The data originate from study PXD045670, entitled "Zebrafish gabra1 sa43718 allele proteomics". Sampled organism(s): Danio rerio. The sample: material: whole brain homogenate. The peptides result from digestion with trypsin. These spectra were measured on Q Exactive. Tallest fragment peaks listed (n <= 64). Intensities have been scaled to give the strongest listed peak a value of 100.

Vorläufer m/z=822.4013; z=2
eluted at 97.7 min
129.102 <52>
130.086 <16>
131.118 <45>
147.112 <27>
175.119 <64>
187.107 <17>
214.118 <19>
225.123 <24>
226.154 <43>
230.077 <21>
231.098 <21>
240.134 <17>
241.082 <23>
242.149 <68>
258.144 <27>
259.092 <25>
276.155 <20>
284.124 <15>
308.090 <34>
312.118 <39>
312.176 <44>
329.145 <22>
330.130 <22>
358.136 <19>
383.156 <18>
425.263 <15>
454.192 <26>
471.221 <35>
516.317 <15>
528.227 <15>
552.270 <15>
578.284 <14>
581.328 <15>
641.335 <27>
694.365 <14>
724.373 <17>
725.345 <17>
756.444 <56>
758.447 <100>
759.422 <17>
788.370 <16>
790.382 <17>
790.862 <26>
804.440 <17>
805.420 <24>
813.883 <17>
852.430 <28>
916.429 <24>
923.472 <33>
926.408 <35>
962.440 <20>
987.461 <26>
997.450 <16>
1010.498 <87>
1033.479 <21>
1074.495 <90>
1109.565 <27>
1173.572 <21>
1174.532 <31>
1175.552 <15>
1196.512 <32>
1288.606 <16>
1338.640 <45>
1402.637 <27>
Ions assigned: 175.119 -> y1, 312.176 -> y2, 425.263 -> y3, 641.335 -> y5, 788.370 -> y6, 916.429 -> y7, 987.461 -> y8, 1074.495 -> y9, 1173.572 -> y10, 1288.606 -> y11, 1402.637 -> y12, 242.149 -> b2, 471.221 -> b4, 724.373 -> y6-CH4SO, 852.430 -> y7-CH4SO, 923.472 -> y8-CH4SO, 1010.498 -> y9-CH4SO, 1109.565 -> y10-CH4SO, 578.284 -> y10-H2O++, 1338.640 -> y12-CH4SO, 225.123 -> b2-NH3, 454.192 -> b4-NH3, 552.270 -> b5-H2O, 813.883 -> p-NH3++, 240.134 -> internal-VSA-H2O, 258.144 -> internal-VSA, 329.145 -> internal-NDV, 358.136 -> internal-QND
Likeliest peptide: LQNDVSAQM(ox)SEIHR (high)
Modified residues: oxidation on M9
Chemical formula: C66H110N22O25S
Monoisotopic mass: 1642.7733 Da
Precursor mass error: +9.0 ppm
Matched intensity: 48%
Backbone bonds with an ion: 11 of 13
Protein's organism: Danio rerio
Precursor neutral mass: 1642.788 Da
Stretches of unproven order: L1-Q2, S10-E11